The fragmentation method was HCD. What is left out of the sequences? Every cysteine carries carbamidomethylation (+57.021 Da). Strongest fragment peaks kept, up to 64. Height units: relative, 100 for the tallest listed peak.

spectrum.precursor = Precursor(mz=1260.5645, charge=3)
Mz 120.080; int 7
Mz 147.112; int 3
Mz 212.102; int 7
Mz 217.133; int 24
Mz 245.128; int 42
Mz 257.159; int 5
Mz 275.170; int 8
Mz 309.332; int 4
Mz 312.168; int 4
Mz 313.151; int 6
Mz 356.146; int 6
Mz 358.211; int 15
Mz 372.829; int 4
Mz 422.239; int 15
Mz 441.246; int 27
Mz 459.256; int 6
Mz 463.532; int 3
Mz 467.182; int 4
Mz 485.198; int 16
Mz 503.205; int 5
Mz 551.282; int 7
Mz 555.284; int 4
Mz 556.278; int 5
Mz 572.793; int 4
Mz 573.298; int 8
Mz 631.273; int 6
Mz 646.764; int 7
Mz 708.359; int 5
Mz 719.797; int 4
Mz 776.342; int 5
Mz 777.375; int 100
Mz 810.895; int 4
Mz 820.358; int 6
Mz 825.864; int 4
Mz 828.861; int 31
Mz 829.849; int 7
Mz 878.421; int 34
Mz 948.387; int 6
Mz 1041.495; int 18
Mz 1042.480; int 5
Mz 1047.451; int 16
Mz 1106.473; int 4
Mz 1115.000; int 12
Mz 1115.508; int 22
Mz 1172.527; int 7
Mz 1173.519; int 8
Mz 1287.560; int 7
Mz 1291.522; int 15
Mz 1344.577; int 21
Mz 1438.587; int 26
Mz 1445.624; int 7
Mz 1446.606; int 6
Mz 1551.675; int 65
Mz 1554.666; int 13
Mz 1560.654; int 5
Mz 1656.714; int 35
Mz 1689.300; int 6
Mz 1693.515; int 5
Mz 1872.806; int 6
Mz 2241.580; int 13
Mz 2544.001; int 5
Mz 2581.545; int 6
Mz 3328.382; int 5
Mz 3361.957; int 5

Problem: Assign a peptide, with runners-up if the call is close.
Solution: TAEYMQSHVEDFLPFLTNPNTGDMYTPEEFQK (0.99)

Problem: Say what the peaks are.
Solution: 120.08 (immonium F), 147.11 (y_1+), 212.10 (int NP), 217.13 (int PF-CO), 245.13 (int PF), 257.16 (y_2-H2O+), 275.17 (y_2+), 313.15 (int TNP), 356.15 (int PEE), 358.21 (int FLP), 422.24 (y_3+), 459.26 (int PFLT), 485.20 (int PNTGD), 551.28 (y_4+), 573.30 (int PFLTN), 631.27 (int PEEFQ), 719.80 (b_12++), 776.34 (b_13++), 777.38 (y_6+), 828.86 (y_14++), 878.42 (y_7+), 948.39 (b_8+), 1041.50 (y_8+), 1047.45 (b_9+), 1115.00 (y_19++), 1115.51 (y_19++ iso1), 1172.53 (y_9+), 1287.56 (y_10+), 1291.52 (b_11+), 1344.58 (y_11+), 1438.59 (b_12+), 1445.62 (y_12+), 1551.68 (b_13+), 1656.71 (y_14+)

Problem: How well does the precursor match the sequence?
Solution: That is an error of -2.4 ppm, since the calculated m/z is 1260.5675.